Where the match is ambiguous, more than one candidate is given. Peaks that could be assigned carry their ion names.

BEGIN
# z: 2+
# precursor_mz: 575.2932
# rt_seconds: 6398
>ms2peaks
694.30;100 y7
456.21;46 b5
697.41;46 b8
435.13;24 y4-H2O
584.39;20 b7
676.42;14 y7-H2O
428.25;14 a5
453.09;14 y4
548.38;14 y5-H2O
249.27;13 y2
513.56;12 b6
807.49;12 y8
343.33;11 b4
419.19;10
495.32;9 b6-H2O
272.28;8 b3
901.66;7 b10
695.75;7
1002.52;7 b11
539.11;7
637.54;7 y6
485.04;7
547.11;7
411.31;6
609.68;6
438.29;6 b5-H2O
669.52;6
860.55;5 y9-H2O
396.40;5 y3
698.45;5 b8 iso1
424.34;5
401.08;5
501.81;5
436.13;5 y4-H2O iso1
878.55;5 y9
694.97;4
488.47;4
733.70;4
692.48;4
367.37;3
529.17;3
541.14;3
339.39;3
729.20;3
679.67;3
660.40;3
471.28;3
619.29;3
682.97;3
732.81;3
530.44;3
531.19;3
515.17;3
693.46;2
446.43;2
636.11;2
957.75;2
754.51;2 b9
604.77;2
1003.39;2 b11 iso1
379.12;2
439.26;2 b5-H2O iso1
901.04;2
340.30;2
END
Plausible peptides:
1. AAEALGALGFTE (0.99)
Molecular formula: C51H80N12O18
Monoisotopic mass: 1148.5714 Da
Explained intensity: 74%
Source protein: Deoxyhypusine hydroxylase (lia1, Q9P6K9)
Protein positions: 100-111
Precursor neutral mass: 1148.572 Da
Order not fixed by the main ion series: A1-E3

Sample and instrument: Material from Schizosaccharomyces pombe OY26 was analysed. The sample: strain: oy26; material: whole cell lysate; extract: in-gel digest with GluC. The peptides result from digestion with Glu-C. Note that the data were acquired on LTQ Orbitrap Elite with CID fragmentation. Fragment m/z values are accurate only to about 0.5.